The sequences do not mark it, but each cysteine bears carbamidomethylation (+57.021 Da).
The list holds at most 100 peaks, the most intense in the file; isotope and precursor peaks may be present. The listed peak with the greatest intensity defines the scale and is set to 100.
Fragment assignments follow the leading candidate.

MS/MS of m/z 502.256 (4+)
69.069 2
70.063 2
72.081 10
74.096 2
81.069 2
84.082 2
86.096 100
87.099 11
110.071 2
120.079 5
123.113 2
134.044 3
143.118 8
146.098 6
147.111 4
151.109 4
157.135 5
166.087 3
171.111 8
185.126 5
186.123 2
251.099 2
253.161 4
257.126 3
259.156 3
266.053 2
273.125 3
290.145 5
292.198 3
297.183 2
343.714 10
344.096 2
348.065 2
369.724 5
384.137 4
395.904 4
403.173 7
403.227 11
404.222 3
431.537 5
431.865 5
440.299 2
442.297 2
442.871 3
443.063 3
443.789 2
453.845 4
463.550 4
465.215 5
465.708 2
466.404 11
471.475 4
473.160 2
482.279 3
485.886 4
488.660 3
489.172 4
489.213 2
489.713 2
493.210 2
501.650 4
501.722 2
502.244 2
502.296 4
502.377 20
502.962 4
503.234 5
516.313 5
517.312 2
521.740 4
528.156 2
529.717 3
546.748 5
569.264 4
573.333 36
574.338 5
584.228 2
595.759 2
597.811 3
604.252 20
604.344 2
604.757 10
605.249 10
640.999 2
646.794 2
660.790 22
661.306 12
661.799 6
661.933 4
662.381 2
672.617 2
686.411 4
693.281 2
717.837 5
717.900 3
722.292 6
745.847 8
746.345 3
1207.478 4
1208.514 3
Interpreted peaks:
mz,ion
86.096,L/I immonium
87.099,L/I immonium isotope
110.071,H immonium
134.044,y1
143.118,LG-CO internal
171.111,LG internal
251.099,a2
273.125,y2-NH3
290.145,y2
343.714,y6^2
403.173,b9^3
403.227,y3
440.299,GILR internal
516.313,y4
517.312,y4 isotope
546.748,b8^2
573.333,y5
574.338,y5 isotope
604.252,b9^2
604.757,b9^2 isotope
660.790,b10^2
686.411,y6
745.847,b12^2
746.345,b12^2 isotope
1207.478,b9
First choice: DYHLYREDDILGILRD [99%]
Formula: C89H136N24O29
Source protein: Protein groES (L484_013551, W9R2W1)
Location: 82-97

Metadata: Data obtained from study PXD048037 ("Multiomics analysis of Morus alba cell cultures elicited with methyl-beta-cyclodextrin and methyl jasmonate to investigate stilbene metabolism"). organism=Morus alba. Sample conditions: material: suspension culture cells; extract: total protein, phenol extraction, tryptic digest. Protease for the digest: trypsin. Instrument used: 6550 iFunnel Q-TOF LC/MS. Fragmentation used: CID.